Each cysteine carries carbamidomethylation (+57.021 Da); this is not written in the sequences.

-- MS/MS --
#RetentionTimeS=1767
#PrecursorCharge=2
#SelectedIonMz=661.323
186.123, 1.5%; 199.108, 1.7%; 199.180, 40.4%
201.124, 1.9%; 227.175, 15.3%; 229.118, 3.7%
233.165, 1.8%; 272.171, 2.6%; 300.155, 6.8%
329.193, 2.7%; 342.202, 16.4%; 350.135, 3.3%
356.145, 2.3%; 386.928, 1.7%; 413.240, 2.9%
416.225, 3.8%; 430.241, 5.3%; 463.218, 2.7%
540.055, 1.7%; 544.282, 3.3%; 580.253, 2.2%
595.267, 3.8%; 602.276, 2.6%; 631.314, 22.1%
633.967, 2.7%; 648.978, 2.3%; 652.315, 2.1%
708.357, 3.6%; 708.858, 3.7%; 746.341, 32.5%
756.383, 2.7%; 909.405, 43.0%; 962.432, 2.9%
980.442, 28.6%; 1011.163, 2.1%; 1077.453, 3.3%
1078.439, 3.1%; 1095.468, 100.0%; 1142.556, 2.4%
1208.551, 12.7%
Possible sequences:
* ILDAYDSQSGPR (99%)
Modified residues: none | Calculated mass: 1320.6310 Da | Cleavages seen: 10 of 11 | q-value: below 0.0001 | Observed mass: 1320.631 Da
Matched peaks: a2 199.180; LD-CO internal 201.124; b2 227.175; LD internal 229.118; y2 272.171; LDA internal 300.155; y3 329.193; b3 342.202; DAY internal 350.135; b4 413.240; y4 416.225; LDAY internal 463.218; y5 544.282; y6 631.314; prec-H2O^2+ 652.315; y7 746.341; y8 909.405; y9-H2O 962.432; y9 980.442; y10-H2O 1077.453; y10-NH3 1078.439; y10 1095.468; y11 1208.551

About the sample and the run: In terms of species, the sample is from Thermochaetoides thermophila. Sample conditions: material: purified mitochondrial complex I. Peptides were produced with trypsin as the protease. Spectra were recorded on Orbitrap Fusion Lumos using HCD fragmentation.